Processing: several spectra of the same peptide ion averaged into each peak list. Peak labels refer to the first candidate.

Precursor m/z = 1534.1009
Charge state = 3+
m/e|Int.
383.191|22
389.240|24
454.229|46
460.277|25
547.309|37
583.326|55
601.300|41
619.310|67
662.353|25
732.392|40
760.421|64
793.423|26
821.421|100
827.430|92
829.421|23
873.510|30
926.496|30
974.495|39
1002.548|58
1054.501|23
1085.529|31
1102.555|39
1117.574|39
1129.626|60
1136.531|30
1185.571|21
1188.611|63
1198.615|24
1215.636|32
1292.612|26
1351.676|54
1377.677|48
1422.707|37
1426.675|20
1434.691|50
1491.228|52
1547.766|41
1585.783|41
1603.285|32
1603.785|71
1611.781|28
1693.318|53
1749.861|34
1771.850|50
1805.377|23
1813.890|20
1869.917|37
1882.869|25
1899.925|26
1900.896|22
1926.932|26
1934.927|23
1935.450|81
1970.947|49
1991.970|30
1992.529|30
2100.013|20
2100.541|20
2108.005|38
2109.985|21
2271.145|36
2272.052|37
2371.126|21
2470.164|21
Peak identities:
mz,ion
1603.79,y29-NH3²⁺ M+1
619.31,b6
760.42,y7
1188.61,y11
1002.55,y9
1351.68,y12
1693.32,y30²⁺
1491.23,y27²⁺
1771.85,y16
1434.69,y26²⁺
1970.95,y18
1377.68,y25²⁺
1585.78,y14
601.30,b6-H2O
1547.77,y28²⁺
732.39,b7
1102.56,b10
974.50,b9
1117.57,y10
2108.01,y19
1422.71,y13
547.31,y5
1749.86,y31²⁺
1603.29,y29-NH3²⁺
1215.64,b11
1085.53,b10-NH3
873.51,y8
1611.78,y29²⁺
1899.93,y17
1292.61,y23²⁺
1882.87,y17-NH3
460.28,y4
1198.62,b11-NH3
389.24,y3
1805.38,y32-NH3²⁺
829.42,b8-NH3
1054.50,y19²⁺
1185.57,y21²⁺
1813.89,y32²⁺
First choice: ALAFSEINQQLYQLLNGLDVVYHAQGEYAYADEIVNSALEK
Estimated confidence: 99%
Chemical formula: C208H315N51O67; Calculated mass: 4599.2809 Da; Cleavages seen: 27 of 40; Residues whose order the peaks leave open: A1-E6, N8-Q9, G17-L18, D19-V20, V21-Y22, G26-E27, V35-N36, L39-K41

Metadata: Species of origin: Escherichia coli. Fragmentation method: HCD.